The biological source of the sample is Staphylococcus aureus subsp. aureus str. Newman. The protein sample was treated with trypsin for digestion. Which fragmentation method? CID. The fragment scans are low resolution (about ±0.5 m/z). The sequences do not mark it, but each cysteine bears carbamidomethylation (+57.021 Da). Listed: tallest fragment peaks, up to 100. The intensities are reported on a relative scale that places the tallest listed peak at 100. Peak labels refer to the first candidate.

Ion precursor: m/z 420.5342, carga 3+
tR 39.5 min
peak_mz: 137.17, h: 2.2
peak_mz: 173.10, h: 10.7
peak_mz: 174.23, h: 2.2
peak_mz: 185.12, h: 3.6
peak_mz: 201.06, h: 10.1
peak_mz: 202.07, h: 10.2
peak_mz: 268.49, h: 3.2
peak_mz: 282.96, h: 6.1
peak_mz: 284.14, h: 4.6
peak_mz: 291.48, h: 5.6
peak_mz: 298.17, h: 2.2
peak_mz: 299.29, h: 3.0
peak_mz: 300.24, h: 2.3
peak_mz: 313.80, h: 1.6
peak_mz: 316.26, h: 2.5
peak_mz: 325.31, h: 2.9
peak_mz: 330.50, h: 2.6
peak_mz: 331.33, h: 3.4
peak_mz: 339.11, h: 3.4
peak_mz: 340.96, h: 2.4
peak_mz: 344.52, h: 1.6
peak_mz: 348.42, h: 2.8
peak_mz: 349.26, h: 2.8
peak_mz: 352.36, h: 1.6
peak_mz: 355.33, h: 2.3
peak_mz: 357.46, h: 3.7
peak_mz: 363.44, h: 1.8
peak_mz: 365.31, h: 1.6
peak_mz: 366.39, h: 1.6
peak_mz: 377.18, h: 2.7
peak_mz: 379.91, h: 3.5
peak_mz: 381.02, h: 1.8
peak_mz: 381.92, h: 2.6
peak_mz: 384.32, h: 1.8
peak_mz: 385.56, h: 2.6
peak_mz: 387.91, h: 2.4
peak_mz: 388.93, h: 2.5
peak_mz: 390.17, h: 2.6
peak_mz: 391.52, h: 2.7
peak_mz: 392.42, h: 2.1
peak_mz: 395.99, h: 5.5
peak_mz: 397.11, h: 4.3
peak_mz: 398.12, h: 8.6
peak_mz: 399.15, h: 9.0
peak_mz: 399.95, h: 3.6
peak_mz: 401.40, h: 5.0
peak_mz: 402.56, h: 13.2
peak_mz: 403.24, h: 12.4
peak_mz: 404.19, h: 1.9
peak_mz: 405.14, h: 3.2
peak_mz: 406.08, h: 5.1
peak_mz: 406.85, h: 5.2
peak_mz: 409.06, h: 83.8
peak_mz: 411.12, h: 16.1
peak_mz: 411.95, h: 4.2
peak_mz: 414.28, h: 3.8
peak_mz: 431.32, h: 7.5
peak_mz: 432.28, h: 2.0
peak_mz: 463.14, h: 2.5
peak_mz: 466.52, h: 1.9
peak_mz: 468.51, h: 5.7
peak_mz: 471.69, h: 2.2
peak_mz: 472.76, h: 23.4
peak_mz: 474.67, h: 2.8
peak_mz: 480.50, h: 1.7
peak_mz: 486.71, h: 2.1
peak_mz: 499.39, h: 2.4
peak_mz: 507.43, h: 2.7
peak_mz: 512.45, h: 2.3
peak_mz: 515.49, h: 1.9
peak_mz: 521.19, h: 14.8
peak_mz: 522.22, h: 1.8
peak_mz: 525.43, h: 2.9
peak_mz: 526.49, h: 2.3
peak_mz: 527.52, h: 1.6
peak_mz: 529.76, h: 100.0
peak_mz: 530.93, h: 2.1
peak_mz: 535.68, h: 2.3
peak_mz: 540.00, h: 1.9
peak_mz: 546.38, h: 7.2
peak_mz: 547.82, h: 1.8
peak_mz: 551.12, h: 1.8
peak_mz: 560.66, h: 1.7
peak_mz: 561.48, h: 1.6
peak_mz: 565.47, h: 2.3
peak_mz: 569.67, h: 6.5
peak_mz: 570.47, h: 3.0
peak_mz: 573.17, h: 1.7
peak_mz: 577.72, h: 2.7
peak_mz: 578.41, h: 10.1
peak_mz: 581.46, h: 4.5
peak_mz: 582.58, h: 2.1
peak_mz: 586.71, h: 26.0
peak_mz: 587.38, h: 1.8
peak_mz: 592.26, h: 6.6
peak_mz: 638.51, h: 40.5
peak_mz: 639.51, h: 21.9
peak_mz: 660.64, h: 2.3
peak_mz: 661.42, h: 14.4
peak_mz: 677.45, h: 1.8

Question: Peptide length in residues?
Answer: Number of residues: 10.

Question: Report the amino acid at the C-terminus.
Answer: Lysine (K).

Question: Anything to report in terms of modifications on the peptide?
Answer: Yes, list a heavy SILAC label on K5 and a heavy SILAC label on K10.

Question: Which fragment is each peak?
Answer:
431.32  y_3
546.38  y_4
661.42  y_5
399.15  y_6^2
472.76  y_7^2
529.76  y_8^2
586.71  y_9^2
202.07  b_2
316.26  b_3
432.28  y_3 isotope

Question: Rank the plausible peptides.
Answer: SNNFK(+8.01)DDFEK(+8.01)
Probability: 99%

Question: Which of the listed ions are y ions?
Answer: y3, y4, y5, y6, y7, y8 and y9.

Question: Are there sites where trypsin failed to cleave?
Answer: No missed sites.

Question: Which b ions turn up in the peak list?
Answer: b2 and b3.

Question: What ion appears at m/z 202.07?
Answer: m/z 202.07 is assigned as b_2, that is, the first 2 residues (SN), charge 1+.